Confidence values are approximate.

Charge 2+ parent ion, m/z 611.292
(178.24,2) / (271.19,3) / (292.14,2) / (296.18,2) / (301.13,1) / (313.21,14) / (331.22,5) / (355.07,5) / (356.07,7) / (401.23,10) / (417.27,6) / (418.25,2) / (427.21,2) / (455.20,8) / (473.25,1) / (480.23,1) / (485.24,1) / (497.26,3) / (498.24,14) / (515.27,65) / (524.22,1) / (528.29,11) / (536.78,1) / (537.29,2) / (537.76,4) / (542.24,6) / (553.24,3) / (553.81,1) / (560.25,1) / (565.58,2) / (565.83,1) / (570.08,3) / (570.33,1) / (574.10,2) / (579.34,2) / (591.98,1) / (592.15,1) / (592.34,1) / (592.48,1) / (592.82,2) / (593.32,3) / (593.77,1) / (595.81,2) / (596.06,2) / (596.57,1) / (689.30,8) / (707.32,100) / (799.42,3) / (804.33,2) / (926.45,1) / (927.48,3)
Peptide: RRSDPGHYSF
Conf.: 90%
Alternative assignments: none
Modified residues: none
Formula: C53H76N18O16
Calculated monoisotopic mass: 1220.5687 Da
Matched intensity: 70%
Backbone bonds with an ion: 4 of 9
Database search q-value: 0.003
Protein match: Proteasome subunit beta type-8 (PSMB8, P28062)
Species: Homo sapiens
Residues the ladder does not order: S3-D4, P5-G6, H7-Y8, S9-F10
Ions assigned:
(178.24,2) [unassigned] / (271.19,3) [unassigned] / (292.14,2) [internal PGH] / (296.18,2) [b2-NH3] / (301.13,1) [internal HY] / (313.21,14) [b2] / (331.22,5) [unassigned] / (355.07,5) [unassigned] / (356.07,7) [unassigned] / (401.23,10) [unassigned] / (417.27,6) [unassigned] / (418.25,2) [unassigned] / (427.21,2) [unassigned] / (455.20,8) [internal PGHY] / (473.25,1) [unassigned] / (480.23,1) [unassigned] / (485.24,1) [b8²⁺] / (497.26,3) [b4-H2O] / (498.24,14) [b4-NH3] / (515.27,65) [b4] / (524.22,1) [unassigned] / (528.29,11) [unassigned] / (536.78,1) [unassigned] / (537.29,2) [unassigned] / (537.76,4) [unassigned] / (542.24,6) [internal PGHYS] / (553.24,3) [y4] / (553.81,1) [unassigned] / (560.25,1) [unassigned] / (565.58,2) [unassigned] / (565.83,1) [unassigned] / (570.08,3) [unassigned] / (570.33,1) [unassigned] / (574.10,2) [unassigned] / (579.34,2) [unassigned] / (591.98,1) [unassigned] / (592.15,1) [unassigned] / (592.34,1) [unassigned] / (592.48,1) [unassigned] / (592.82,2) [unassigned] / (593.32,3) [unassigned] / (593.77,1) [unassigned] / (595.81,2) [unassigned] / (596.06,2) [unassigned] / (596.57,1) [unassigned] / (689.30,8) [y6-H2O] / (707.32,100) [y6] / (799.42,3) [unassigned] / (804.33,2) [y7-H2O] / (926.45,1) [unassigned] / (927.48,3) [unassigned]

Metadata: Sampled organism(s): Homo sapiens. Immunopeptidome study searching for HLA class I ligands derived from upstream open reading frames (uORFs) in malignant and benign tissues to find tumor-associated antigens. This deposit holds only benign CD34-enriched hematopoietic progenitor cells from five donors, each measured in 3 to 5 technical replicate injections. Recorded for this sample: material: CD34-enriched hematopoietic progenitor cells from mobilized blood; clinical group: benign (no hematological malignancy); extract: HLA class I peptides (W6/32 immunoaffinity); method: nano-LC-MS/MS, Orbitrap Fusion Lumos, CID, positive. The peptides under study were measured in the absence of a protease digestion step. The technique used to fragment the peptides was CID.